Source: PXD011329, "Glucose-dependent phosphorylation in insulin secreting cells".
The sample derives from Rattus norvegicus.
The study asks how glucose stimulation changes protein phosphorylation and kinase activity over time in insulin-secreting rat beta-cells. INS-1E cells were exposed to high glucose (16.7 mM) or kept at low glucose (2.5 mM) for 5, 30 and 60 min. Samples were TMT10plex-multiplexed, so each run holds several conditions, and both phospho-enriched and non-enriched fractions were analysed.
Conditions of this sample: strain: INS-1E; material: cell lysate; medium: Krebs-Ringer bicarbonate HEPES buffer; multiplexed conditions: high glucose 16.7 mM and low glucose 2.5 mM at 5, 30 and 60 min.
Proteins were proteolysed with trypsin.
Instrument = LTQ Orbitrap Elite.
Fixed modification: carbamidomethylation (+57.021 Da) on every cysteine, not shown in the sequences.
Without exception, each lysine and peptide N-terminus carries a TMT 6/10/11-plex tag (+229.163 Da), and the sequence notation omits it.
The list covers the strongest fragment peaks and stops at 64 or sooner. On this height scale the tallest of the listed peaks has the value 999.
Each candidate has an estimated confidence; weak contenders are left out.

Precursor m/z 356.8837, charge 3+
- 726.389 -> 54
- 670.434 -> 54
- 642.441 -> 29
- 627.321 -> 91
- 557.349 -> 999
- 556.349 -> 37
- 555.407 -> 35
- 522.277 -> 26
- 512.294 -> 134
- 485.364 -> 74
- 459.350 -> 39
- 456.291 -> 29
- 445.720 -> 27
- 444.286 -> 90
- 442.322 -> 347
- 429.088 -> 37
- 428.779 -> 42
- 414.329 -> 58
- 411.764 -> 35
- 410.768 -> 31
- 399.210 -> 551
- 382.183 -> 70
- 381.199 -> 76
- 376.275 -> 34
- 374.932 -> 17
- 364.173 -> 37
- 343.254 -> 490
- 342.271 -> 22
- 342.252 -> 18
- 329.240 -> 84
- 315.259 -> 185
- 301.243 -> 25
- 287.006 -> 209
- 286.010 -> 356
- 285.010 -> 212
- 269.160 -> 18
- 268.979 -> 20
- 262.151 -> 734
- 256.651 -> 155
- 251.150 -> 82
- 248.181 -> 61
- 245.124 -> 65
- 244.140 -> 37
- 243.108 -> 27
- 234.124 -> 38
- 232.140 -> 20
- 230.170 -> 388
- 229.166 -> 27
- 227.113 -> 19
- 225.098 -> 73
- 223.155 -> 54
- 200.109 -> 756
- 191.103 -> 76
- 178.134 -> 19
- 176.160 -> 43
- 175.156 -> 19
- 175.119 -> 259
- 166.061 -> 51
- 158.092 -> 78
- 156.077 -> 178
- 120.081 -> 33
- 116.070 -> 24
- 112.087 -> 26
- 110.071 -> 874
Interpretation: IVDLHSR (confidence 0.99)
Monoisotopic mass: 1067.6290 Da | Explained intensity: 76% | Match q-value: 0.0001 | Precursor neutral mass: 1067.629 Da | Order not fixed by the main ion series: none
Interpreted peaks:
175.119,y(1)
262.151,y(2)
399.210,y(3)
200.109,y(3)++
512.294,y(4)
256.651,y(4)++
627.321,y(5)
726.389,y(6)
343.254,b(1)
442.322,b(2)
557.349,b(3)
670.434,b(4)
158.092,y(1)-NH3
244.140,y(2)-H2O
245.124,y(2)-NH3
381.199,y(3)-H2O
382.183,y(3)-NH3
191.103,y(3)-H2O++
315.259,a(1)
414.329,a(2)
642.441,a(4)
223.155,internal LH-CO
225.098,internal HS
251.150,internal LH
110.071,imm. H
112.087,imm. R-NH3
230.170,whole tag